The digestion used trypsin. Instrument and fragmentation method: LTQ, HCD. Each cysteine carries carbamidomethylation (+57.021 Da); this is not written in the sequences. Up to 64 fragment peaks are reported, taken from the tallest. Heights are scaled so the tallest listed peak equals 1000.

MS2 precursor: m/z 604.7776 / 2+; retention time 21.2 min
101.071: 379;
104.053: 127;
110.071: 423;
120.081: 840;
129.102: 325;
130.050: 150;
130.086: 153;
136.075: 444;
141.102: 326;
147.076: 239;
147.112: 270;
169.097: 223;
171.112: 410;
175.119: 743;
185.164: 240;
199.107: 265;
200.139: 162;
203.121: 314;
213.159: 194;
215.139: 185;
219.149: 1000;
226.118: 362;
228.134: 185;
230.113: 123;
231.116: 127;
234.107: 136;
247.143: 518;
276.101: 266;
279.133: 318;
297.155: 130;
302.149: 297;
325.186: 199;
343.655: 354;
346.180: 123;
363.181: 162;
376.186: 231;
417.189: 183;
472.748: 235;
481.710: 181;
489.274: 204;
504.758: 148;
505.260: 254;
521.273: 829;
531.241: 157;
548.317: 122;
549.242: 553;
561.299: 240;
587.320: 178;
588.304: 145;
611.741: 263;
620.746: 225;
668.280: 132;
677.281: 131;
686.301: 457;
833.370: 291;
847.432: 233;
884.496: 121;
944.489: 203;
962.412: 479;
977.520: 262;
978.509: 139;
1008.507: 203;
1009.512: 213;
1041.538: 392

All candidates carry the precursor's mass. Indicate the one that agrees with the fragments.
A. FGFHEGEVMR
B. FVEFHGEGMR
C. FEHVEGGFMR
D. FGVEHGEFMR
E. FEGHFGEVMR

Candidate B. b and y ions that find a matching peak: 2 for A, 12 for B, 2 for C, 2 for D and 2 for E.

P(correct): 99%
Fragment ions: y1+ = 175.119, y3+ = 363.181, y5+ = 549.242, y6+ = 686.301, y6++ = 343.655, y7+ = 833.370, y7++ = 417.189, y8+ = 962.412, y8++ = 481.710, y9++ = 531.241, b2+ = 247.143, b3+ = 376.186, a2+ = 219.149, imm(M) = 104.053, imm(H) = 110.071, imm(F) = 120.081